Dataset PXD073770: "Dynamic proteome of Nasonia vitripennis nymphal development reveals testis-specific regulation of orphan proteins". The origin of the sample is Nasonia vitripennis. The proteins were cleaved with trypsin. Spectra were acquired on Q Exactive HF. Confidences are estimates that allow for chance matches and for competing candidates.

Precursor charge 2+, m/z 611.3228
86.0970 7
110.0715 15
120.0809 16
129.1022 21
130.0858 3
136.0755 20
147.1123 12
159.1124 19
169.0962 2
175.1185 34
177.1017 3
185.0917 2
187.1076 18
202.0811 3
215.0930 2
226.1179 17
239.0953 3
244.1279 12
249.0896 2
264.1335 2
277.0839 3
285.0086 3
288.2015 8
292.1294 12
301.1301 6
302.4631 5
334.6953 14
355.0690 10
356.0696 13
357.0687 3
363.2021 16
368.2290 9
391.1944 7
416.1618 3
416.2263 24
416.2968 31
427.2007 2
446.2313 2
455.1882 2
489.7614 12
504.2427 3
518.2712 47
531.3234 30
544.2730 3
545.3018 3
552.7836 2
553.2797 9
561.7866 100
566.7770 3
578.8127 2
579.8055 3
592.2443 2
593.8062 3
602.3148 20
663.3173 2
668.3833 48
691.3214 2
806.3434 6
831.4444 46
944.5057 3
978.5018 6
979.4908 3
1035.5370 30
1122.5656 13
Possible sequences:
- VSGFYHDKLR: high
Modifications: none
Calculated mass: 1220.6302 Da
Precursor error: +0.7 ppm
Organism: Nasonia vitripennis
Identified fragments:
86.0970 7 imm. L/I
110.0715 15 imm. H
120.0809 16 imm. F
129.1022 21 unknown
130.0858 3 unknown
136.0755 20 imm. Y
147.1123 12 unknown
159.1124 19 a2
169.0962 2 b2-H2O
175.1185 34 y1
177.1017 3 unknown
185.0917 2 unknown
187.1076 18 b2
202.0811 3 unknown
215.0930 2 unknown
226.1179 17 b3-H2O
239.0953 3 unknown
244.1279 12 b3
249.0896 2 unknown
264.1335 2 unknown
277.0839 3 unknown
285.0086 3 unknown
288.2015 8 y2
292.1294 12 int(SGF)
301.1301 6 int(YH)
302.4631 5 unknown
334.6953 14 y5²⁺
355.0690 10 unknown
356.0696 13 unknown
357.0687 3 unknown
363.2021 16 a4
368.2290 9 unknown
391.1944 7 b4
416.1618 3 unknown
416.2263 24 y6²⁺
416.2968 31 y3
427.2007 2 unknown
446.2313 2 unknown
455.1882 2 int(SGFY)
489.7614 12 y7²⁺
504.2427 3 unknown
518.2712 47 y8²⁺
531.3234 30 y4
544.2730 3 unknown
545.3018 3 unknown
552.7836 2 y9-H2O²⁺
553.2797 9 y9-NH3²⁺
561.7866 100 y9²⁺
566.7770 3 unknown
578.8127 2 unknown
579.8055 3 unknown
592.2443 2 unknown
593.8062 3 unknown
602.3148 20 parent-H2O²⁺
663.3173 2 unknown
668.3833 48 y5
691.3214 2 b6
806.3434 6 b7
831.4444 46 y6
944.5057 3 unknown
978.5018 6 y7
979.4908 3 unknown
1035.5370 30 y8
1122.5656 13 y9